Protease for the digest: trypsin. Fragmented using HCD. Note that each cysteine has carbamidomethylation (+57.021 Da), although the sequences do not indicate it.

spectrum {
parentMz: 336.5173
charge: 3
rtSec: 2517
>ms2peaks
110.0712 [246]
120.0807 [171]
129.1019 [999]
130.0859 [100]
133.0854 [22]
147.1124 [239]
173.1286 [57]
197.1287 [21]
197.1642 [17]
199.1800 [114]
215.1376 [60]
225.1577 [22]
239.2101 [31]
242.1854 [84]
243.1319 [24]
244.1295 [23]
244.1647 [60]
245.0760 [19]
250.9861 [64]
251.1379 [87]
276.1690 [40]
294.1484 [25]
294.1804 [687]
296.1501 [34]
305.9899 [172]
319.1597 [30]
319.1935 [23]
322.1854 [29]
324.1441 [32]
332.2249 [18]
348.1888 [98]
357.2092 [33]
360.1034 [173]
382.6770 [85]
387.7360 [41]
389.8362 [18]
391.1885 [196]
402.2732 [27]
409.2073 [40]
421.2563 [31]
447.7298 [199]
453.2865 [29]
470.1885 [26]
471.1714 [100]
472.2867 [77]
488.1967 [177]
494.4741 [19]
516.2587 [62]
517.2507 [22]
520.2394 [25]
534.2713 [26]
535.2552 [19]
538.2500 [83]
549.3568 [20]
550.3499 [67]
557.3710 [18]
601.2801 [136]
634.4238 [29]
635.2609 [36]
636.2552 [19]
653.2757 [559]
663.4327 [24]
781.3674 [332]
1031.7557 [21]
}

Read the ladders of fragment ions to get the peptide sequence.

A neutral mass of 1006.530 Da follows from the precursor at m/z 336.5173 with charge 3+.

The y series is read from the C-terminus and starts from water plus a proton (19.018):
y1 147.1124: +128.0946 = K
y2 294.1804: +147.0680 = F
y3 409.2073: +115.0269 = D
y4 538.2500: +129.0427 = E
y5 653.2757: +115.0257 = D
y6 781.3674: +128.0917 = K
MH+ minus the last y ion: 226.17 = possibly L/I + L/I

Partial sequence: [gap 226.17]KDEDFK.

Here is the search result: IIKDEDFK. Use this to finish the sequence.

226.17 = II (calculated 226.168)
Its calculated mass is 1006.534 Da, and the precursor gives 1006.530.

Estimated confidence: very strong
Peak assignments: 120.0807 imm. F, 129.1019 y1-H2O, 130.0859 y1-NH3, 147.1124 y1, 199.1800 a2, 242.1854 int IK, 244.1295 int KD, 245.0760 int DE, 276.1690 y2-H2O, 294.1804 y2, 357.2092 int IKD, 360.1034 int DED, 382.6770 y6-NH3^2, 391.1885 y6^2, 409.2073 y3, 447.7298 y7^2, 488.1967 int KDED, 520.2394 y4-H2O, 538.2500 y4, 635.2609 y5-H2O, 636.2552 y5-NH3, 653.2757 y5, 781.3674 y6